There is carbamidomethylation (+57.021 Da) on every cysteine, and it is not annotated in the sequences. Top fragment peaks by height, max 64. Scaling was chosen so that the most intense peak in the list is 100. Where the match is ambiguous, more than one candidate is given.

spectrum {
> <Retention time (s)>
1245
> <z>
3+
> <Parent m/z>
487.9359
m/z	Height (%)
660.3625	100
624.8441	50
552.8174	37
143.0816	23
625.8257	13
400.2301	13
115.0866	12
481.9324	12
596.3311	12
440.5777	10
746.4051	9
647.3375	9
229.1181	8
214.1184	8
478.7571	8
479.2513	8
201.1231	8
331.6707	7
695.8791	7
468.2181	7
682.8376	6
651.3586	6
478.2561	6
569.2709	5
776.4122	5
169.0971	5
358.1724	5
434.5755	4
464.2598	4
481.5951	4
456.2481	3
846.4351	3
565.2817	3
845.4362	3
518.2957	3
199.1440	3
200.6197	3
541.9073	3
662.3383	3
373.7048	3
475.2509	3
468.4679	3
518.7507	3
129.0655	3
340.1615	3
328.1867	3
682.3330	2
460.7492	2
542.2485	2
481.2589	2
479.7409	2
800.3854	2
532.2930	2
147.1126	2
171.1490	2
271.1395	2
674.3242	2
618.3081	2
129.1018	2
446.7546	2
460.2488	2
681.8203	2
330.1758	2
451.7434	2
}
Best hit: AAAGSPRSPGPLPGAR - 90%
Mods: none | Molecular formula: C62H104N22O19 | Precursor mass error: +0.7 ppm | Bonds covered: 7 of 15 | Observed mass: 1460.786 Da | Stretches of unproven order: P6-P11, P13-R16
Peak labels:
- 115.0866: a2
- 129.0655: AG internal
- 143.0816: b2
- 200.6197: y4^2+
- 214.1184: b3
- 271.1395: b4
- 330.1758: a5
- 340.1615: b5-18
- 358.1724: b5
- 400.2301: y4
- 440.5777: y14^3+
- 464.2598: y15^3+
- 475.2509: b11^2+
- 481.9324: precursor-18^3+
- 552.8174: y11^2+
- 596.3311: y12^2+
- 624.8441: y13^2+
- 651.3586: y14-18^2+
- 660.3625: y14^2+
- 695.8791: y15^2+

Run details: Fragmentation method: HCD. These are synthetic peptides, not a digest.